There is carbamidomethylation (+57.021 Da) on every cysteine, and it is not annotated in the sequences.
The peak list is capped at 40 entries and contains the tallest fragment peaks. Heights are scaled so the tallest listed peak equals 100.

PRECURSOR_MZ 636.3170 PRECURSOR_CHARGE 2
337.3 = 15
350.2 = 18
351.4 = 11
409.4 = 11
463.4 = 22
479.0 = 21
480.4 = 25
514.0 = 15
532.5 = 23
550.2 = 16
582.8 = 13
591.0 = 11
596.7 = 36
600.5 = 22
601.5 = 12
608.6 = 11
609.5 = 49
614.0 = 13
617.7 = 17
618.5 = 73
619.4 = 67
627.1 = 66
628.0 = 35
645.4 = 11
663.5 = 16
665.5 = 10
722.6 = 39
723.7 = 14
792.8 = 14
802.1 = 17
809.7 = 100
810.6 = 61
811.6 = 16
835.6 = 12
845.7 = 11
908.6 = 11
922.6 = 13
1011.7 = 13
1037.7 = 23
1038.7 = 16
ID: SFDLSIEAFSR - secure
Mods: none | Elemental formula: C57H86N14O19 | Mass error: +0.1 ppm | Share of listed intensity explained: 53% | Bonds covered: 7 of 10 | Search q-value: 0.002 | Organism: Selaginella moellendorffii
Peak assignments: b3 at 350.2 | y3 at 409.4 | b4 at 463.4 | y4 at 480.4 | b5-18 at 532.5 | y5 at 609.5 | prec-18^2 at 627.1 | b6-18 at 645.4 | b6 at 663.5 | y6 at 722.6 | y6 M+1 at 723.7 | y7 at 809.7 | y7 M+1 at 810.6 | a8 at 835.6 | b8-18 at 845.7 | y8 at 922.6 | y9 at 1037.7 | y9 M+1 at 1038.7

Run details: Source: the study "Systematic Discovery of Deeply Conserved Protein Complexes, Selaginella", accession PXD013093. Species of origin: Selaginella moellendorffii. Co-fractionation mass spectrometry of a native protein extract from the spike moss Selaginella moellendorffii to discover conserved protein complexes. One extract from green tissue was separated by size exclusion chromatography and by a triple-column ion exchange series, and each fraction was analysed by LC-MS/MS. Sample conditions: run type: fraction series; material: green tissue; extract: native protein extract, size exclusion chromatography; fraction: SEC fraction 33. Digest: trypsin. The mass spectrometer used for acquisition was Orbitrap Fusion Lumos. Fragment tolerance: 0.5 m/z.